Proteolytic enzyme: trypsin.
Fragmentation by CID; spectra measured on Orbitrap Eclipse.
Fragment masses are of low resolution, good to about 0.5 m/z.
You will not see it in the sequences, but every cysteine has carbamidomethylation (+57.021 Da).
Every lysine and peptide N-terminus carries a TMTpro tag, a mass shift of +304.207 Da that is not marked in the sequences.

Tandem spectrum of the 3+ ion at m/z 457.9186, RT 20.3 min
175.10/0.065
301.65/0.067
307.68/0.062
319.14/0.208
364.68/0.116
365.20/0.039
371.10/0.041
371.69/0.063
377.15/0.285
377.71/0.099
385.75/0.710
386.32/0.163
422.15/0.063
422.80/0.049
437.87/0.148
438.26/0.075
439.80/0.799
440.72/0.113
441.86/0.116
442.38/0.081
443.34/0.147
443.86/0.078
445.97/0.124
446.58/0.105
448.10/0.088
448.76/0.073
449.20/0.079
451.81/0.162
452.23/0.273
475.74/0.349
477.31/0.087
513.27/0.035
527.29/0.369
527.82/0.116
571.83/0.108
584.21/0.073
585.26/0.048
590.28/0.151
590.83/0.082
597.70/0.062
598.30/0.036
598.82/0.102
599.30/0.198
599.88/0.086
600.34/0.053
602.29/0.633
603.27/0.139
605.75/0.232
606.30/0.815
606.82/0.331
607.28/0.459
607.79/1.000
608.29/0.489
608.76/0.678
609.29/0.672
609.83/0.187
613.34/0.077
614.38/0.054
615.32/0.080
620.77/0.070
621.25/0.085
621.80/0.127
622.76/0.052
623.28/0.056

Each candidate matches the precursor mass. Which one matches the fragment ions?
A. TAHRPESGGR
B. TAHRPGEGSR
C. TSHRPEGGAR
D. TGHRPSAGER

B - TAHRPGEGSR. Matches (b and y ions) = 9 for A, 11 for B, 5 for C and 4 for D.

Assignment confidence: almost certain, 99%
Matched peaks: 175.10 = y1, 301.65 = y6^2+, 319.14 = y3, 385.75 = b4^2+, 448.10 = y4 or y8^2+, 452.23 = parent-H2O^3+, 477.31 = b2, 527.29 = b7^2+, 599.30 = b9^2+, 602.29 = y6, 603.27 = y6 isotope